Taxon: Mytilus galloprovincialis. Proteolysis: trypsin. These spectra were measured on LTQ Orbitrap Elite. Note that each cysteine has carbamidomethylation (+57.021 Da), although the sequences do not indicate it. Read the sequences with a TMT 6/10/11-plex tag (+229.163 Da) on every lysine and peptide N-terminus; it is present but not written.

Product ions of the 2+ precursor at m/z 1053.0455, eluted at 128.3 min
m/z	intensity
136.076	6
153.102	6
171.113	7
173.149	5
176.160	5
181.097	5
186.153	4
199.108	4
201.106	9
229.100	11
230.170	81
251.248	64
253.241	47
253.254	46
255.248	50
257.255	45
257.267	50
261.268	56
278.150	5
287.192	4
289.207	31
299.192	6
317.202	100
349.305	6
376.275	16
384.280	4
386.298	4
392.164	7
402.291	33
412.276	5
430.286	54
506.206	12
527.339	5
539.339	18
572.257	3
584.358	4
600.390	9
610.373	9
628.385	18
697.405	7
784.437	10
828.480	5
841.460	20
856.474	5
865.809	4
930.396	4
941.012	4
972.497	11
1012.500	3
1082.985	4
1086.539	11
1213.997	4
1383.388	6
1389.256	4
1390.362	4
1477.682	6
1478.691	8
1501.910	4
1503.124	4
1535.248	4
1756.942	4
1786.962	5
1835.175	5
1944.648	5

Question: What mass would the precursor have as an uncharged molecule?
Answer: A neutral mass of 2104.076 Da follows from (m/z − 1.00728) × 2.

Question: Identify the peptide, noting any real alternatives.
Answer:
  SLPTPMYNMGSSAYK - 99%

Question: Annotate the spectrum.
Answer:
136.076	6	immonium Y
153.102	6	none
171.113	7	none
173.149	5	none
176.160	5	none
181.097	5	none
186.153	4	none
199.108	4	none
201.106	9	none
229.100	11	none
230.170	81	cleaved tag
251.248	64	none
253.241	47	none
253.254	46	none
255.248	50	none
257.255	45	none
257.267	50	none
261.268	56	none
278.150	5	none
287.192	4	none
289.207	31	a1
299.192	6	none
317.202	100	b1
349.305	6	none
376.275	16	y1
384.280	4	none
386.298	4	none
392.164	7	internal-PMY
402.291	33	a2
412.276	5	b2-H2O
430.286	54	b2
506.206	12	internal-PMYN
527.339	5	b3
539.339	18	y2
572.257	3	none
584.358	4	none
600.390	9	a4
610.373	9	y3
628.385	18	b4
697.405	7	y4
784.437	10	y5
828.480	5	a6
841.460	20	y6
856.474	5	b6
865.809	4	none
930.396	4	none
941.012	4	none
972.497	11	y7
1012.500	3	none
1082.985	4	none
1086.539	11	y8
1213.997	4	none
1383.388	6	none
1389.256	4	none
1390.362	4	none
1477.682	6	y11
1478.691	8	b12-NH3
1501.910	4	none
1503.124	4	none
1535.248	4	none
1756.942	4	none
1786.962	5	none
1835.175	5	none
1944.648	5	none

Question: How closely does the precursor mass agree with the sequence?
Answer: Taking 1053.0442 as the calculated m/z, the error equals +1.2 ppm.

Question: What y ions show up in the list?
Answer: y1, y2, y3, y4, y5, y6, y7, y8 and y11.

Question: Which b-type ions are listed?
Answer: b1, b2, b3, b4 and b6.